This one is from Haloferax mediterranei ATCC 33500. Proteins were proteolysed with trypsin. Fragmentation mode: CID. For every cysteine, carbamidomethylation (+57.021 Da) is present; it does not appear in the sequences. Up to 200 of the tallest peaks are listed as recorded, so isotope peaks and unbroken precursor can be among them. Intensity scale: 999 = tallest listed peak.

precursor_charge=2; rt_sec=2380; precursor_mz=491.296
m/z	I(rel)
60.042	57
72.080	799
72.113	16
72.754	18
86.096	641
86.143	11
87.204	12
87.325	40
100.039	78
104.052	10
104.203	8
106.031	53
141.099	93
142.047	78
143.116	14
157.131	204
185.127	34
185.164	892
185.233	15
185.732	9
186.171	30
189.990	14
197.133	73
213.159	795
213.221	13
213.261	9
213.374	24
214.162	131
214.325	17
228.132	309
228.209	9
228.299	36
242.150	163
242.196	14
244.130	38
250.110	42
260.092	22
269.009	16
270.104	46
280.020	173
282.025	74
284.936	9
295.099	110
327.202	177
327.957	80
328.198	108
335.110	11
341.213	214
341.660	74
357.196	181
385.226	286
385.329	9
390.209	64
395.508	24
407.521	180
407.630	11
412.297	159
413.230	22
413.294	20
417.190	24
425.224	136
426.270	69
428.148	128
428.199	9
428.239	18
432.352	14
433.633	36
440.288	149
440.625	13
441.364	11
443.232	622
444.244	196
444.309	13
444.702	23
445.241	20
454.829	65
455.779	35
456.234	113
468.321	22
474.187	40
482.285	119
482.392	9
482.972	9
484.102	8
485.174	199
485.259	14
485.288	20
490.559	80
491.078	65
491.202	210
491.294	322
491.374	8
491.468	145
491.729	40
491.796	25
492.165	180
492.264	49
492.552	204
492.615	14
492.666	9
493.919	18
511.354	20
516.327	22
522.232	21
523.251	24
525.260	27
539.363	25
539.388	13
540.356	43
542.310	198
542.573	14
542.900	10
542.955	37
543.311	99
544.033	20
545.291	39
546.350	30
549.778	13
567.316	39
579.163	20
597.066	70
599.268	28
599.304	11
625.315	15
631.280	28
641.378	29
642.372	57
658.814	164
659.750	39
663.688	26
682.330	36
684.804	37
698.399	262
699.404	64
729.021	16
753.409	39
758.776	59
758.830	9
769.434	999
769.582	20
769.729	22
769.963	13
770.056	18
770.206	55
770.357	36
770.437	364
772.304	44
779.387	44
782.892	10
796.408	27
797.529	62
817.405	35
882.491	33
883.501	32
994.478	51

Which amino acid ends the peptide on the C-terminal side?
That is arginine (R).

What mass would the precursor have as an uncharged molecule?
Taking the proton mass 1.00728 off the m/z and then multiplying by 2 gives 980.577 Da.

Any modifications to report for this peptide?
Modifications to report: none.

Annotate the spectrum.
y_8 = 769.434; a_2 = 185.164; imm V = 72.080; b_2 = 213.159; imm L/I = 86.096; y_4 = 443.232; prec++ = 491.294; y_8++ = 385.226; y_7 = 698.399; b_4 = 341.213; y_5 = 542.310; AGVV internal = 327.202; LAG internal = 242.150; a_5 = 412.297; b_5 = 440.288; prec-H2O++ = 482.285; y_7 iso1 = 699.404; y_6 = 641.378; b_6 = 539.363

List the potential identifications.
VLAGVVPGNR (prob. 99%)

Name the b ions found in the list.
b2, b4, b5 and b6.

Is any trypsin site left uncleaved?
Count: 0.